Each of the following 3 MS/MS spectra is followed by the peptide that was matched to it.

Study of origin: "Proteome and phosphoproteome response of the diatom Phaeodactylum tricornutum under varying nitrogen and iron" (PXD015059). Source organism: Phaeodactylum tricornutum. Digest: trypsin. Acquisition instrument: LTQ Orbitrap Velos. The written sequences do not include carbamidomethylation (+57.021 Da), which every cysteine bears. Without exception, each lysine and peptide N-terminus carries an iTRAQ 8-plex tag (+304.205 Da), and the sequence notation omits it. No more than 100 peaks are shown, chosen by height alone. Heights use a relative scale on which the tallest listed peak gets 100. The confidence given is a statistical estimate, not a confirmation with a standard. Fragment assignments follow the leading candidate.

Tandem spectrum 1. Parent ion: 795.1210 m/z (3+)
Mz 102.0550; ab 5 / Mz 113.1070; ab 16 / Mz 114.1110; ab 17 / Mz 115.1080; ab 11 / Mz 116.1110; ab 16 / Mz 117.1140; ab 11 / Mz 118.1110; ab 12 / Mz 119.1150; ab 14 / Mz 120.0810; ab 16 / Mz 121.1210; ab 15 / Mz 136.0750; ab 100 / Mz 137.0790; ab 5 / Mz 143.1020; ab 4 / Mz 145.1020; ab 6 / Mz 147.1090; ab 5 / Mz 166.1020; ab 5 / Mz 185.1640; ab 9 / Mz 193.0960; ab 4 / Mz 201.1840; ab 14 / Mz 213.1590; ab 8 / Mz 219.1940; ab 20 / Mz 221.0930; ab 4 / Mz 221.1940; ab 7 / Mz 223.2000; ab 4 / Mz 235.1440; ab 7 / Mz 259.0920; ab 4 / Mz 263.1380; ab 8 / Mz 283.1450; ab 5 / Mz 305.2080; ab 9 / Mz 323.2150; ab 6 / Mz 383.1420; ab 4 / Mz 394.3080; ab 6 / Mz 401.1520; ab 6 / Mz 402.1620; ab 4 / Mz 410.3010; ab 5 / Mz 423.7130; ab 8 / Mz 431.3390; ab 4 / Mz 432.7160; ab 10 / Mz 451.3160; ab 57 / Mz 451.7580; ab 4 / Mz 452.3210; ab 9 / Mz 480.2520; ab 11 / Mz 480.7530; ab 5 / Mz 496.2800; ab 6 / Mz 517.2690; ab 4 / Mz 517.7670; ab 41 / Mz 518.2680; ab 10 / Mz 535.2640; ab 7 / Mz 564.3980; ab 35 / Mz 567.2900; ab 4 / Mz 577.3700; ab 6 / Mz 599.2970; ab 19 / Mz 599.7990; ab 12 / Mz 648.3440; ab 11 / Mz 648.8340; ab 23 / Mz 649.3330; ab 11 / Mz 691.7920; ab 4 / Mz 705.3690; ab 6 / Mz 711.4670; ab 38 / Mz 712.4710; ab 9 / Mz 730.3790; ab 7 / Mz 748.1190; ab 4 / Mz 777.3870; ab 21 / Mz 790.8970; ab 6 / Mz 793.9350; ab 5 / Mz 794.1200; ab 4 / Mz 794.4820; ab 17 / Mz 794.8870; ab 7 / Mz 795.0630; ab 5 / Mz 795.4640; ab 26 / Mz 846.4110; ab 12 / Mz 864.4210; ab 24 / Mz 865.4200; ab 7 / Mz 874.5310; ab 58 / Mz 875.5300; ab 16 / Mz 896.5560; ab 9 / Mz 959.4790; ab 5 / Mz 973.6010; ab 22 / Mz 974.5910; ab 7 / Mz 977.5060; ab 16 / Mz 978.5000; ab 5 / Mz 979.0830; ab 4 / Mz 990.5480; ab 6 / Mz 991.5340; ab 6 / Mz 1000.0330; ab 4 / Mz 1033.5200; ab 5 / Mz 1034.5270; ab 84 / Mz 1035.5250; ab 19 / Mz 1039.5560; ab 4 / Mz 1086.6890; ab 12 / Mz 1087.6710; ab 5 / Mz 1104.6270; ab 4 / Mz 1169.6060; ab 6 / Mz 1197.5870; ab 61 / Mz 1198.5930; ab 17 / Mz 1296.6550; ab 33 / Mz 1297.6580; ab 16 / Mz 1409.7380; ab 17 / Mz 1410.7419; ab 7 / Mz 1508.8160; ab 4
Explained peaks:
m/z 451.3160: y1
m/z 564.3980: y2
m/z 711.4670: y3
m/z 874.5310: y4
m/z 973.6010: y5
m/z 1086.6890: y6
m/z 535.2640: b2
m/z 648.3440: b3
m/z 777.3870: b4
m/z 864.4210: b5
m/z 977.5060: b6
m/z 1034.5270: b7
m/z 1197.5870: b8
m/z 1296.6550: b9
m/z 1409.7380: b10
m/z 1508.8160: b11
m/z 846.4110: b5-H2O
m/z 185.1640: internal-VL-CO
m/z 193.0960: internal-GY-CO
m/z 213.1590: internal-VL
m/z 221.0930: internal-GY
m/z 235.1440: internal-YV-CO
m/z 263.1380: internal-YV
m/z 102.0550: imm(E)
m/z 136.0750: imm(Y)
m/z 113.1070: tag reporter
m/z 114.1110: tag reporter
m/z 115.1080: tag reporter
m/z 116.1110: tag reporter
m/z 117.1140: tag reporter
m/z 118.1110: tag reporter
m/z 119.1150: tag reporter
m/z 121.1210: tag reporter
m/z 137.0790: imm(Y) M+1
m/z 452.3210: y1 M+1
m/z 712.4710: y3 M+1
m/z 865.4200: b5 M+1
m/z 875.5300: y4 M+1
m/z 1035.5250: b7 M+1
m/z 1198.5930: b8 M+1
m/z 1297.6580: b9 M+1
m/z 1410.7419: b10 M+1
Matches:
#1 DDLESIGYVLVYFLK selected as M+1 (confidence 0.99)
Share of listed intensity explained: 65%
Protein match: Casein kinase I (PTTT1_LOCUS18465, A0A8J9X3Z2)
Protein positions: 161-175
Species: Phaeodactylum tricornutum

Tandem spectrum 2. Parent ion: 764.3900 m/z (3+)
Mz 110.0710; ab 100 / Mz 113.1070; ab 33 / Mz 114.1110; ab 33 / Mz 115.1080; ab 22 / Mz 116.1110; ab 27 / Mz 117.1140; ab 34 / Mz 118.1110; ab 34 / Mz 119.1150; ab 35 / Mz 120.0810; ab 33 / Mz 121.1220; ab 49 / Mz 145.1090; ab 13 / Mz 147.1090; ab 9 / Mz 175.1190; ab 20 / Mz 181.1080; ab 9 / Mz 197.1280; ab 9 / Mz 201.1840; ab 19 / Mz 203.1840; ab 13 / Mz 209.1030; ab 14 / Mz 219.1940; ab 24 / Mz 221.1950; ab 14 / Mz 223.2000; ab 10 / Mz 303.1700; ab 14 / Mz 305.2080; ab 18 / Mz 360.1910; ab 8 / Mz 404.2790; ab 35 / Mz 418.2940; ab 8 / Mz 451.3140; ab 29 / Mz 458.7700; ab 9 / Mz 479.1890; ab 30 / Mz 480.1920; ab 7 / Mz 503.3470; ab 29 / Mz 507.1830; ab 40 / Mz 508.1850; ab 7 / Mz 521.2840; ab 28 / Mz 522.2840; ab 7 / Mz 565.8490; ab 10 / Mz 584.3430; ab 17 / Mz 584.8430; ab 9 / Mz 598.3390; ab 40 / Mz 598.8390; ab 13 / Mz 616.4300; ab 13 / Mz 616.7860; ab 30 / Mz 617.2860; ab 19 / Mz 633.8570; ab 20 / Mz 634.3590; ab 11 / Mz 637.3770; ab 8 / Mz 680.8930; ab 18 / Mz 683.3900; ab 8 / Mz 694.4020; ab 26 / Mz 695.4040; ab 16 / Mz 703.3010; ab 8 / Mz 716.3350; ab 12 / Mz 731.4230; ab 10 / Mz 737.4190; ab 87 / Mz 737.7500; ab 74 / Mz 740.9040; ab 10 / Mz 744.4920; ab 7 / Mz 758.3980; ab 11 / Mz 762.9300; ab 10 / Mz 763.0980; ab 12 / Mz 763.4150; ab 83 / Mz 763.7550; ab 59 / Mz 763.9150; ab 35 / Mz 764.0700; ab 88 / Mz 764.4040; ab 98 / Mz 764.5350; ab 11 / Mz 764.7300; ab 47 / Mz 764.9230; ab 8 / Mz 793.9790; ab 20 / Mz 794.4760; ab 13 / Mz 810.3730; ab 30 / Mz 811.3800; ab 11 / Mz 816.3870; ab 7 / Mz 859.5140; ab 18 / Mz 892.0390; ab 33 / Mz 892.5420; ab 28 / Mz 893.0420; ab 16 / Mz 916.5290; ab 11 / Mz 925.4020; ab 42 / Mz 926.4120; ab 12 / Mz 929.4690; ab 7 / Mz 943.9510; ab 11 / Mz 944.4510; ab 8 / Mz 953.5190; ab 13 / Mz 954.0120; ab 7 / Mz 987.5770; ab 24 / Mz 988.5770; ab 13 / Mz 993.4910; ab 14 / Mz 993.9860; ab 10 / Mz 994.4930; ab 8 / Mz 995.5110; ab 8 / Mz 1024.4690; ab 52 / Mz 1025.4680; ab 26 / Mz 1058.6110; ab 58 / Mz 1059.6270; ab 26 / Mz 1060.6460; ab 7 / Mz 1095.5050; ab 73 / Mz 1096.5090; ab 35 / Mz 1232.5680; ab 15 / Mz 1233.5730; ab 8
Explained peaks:
m/z 175.1190: y1
m/z 521.2840: y4
m/z 810.3730: y7
m/z 925.4020: y8
m/z 1024.4690: y9
m/z 1095.5050: y10
m/z 1232.5680: y11
m/z 616.7860: y11^2
m/z 716.3350: y14^2
m/z 943.9510: y18^2
m/z 404.2790: b1
m/z 503.3470: b2
m/z 616.4300: b3
m/z 744.4920: b4
m/z 859.5140: b5
m/z 916.5290: b6
m/z 987.5770: b7
m/z 1058.6110: b8
m/z 598.3390: b9^2
m/z 633.8570: b10^2
m/z 683.3900: b11^2
m/z 740.9040: b12^2
m/z 758.3980: precursor-NH3^3
m/z 181.1080: internal-AH-CO
m/z 209.1030: internal-AH
m/z 110.0710: imm(H)
m/z 113.1070: tag reporter
m/z 114.1110: tag reporter
m/z 115.1080: tag reporter
m/z 116.1110: tag reporter
m/z 117.1140: tag reporter
m/z 118.1110: tag reporter
m/z 119.1150: tag reporter
m/z 121.1220: tag reporter
m/z 522.2840: y4 M+1
m/z 598.8390: b9^2 M+1
m/z 617.2860: y11^2 M+1
m/z 634.3590: b10^2 M+1
m/z 811.3800: y7 M+1
m/z 926.4120: y8 M+1
m/z 944.4510: y18^2 M+1
m/z 988.5770: b7 M+1
m/z 1025.4680: y9 M+1
m/z 1096.5090: y10 M+1
m/z 1233.5730: y11 M+1
Matches:
#1 VVLQDGAAHAVDSSDQAFR selected as M+1 (confidence 0.99)
Share of listed intensity explained: 48%
Protein match: Tr-type G domain-containing protein (PHATRDRAFT_44833, B7FVT4)
Protein positions: 335-353
Species: Phaeodactylum tricornutum

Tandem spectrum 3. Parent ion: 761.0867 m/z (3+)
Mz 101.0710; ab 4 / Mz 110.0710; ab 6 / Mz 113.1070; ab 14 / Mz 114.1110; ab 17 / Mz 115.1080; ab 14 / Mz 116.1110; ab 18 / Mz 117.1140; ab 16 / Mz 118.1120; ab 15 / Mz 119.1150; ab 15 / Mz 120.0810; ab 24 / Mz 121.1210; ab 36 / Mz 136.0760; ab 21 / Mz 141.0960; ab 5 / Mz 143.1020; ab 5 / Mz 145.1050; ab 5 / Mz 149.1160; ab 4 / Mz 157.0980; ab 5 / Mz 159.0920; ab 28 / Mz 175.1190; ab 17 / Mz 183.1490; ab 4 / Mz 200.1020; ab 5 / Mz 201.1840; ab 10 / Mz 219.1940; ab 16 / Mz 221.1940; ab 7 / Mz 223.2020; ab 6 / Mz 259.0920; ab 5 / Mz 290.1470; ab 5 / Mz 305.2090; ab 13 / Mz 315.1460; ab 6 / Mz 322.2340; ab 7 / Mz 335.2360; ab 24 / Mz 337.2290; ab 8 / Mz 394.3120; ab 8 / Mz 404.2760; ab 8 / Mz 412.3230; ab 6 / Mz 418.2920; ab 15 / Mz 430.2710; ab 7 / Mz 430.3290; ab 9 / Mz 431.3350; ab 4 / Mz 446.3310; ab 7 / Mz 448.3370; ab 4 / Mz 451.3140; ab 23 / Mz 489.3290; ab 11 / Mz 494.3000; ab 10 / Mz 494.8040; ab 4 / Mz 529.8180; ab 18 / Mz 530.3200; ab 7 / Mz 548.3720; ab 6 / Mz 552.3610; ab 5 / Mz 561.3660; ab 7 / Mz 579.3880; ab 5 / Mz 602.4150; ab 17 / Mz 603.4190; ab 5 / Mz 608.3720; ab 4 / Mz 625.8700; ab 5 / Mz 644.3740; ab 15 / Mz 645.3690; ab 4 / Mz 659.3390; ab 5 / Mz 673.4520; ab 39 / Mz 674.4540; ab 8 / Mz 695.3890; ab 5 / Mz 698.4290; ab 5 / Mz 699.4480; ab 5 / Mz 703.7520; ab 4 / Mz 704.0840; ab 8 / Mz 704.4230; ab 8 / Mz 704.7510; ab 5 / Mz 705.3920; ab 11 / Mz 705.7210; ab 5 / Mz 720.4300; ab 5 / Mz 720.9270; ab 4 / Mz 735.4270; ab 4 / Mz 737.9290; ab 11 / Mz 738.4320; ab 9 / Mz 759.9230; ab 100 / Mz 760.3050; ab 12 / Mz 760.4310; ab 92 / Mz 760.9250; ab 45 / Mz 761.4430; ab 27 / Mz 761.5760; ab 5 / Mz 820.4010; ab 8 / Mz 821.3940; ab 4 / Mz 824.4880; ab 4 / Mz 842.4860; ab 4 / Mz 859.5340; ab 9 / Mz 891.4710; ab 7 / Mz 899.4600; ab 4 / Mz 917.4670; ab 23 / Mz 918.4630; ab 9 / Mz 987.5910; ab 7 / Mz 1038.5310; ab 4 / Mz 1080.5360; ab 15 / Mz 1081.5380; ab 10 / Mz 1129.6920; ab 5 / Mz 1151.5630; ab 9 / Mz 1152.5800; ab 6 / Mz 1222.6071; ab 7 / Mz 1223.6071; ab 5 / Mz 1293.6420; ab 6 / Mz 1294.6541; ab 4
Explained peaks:
m/z 175.1190: y1
m/z 290.1470: y2
m/z 644.3740: y6
m/z 917.4670: y9
m/z 1080.5360: y10
m/z 1151.5630: y11
m/z 1222.6071: y12
m/z 1293.6420: y13
m/z 418.2920: b1
m/z 489.3290: b2
m/z 602.4150: b3
m/z 673.4520: b4
m/z 859.5340: b5
m/z 987.5910: b6
m/z 899.4600: y9-H2O
m/z 101.0710: imm(Q)
m/z 136.0760: imm(Y)
m/z 159.0920: imm(W)
m/z 113.1070: tag reporter
m/z 114.1110: tag reporter
m/z 115.1080: tag reporter
m/z 116.1110: tag reporter
m/z 117.1140: tag reporter
m/z 118.1120: tag reporter
m/z 119.1150: tag reporter
m/z 121.1210: tag reporter
m/z 603.4190: b3 M+1
m/z 674.4540: b4 M+1
m/z 918.4630: y9 M+1
m/z 1081.5380: y10 M+1
m/z 1223.6071: y12 M+1
m/z 1294.6541: y13 M+1
Matches:
#1 LAIAWQAAAYGTDGAILDR selected as M+1 (confidence 0.99)
Share of listed intensity explained: 37%
Protein match: AAA+ ATPase domain-containing protein (PHATRDRAFT_44478, B7FU93)
Protein positions: 518-536
Species: Phaeodactylum tricornutum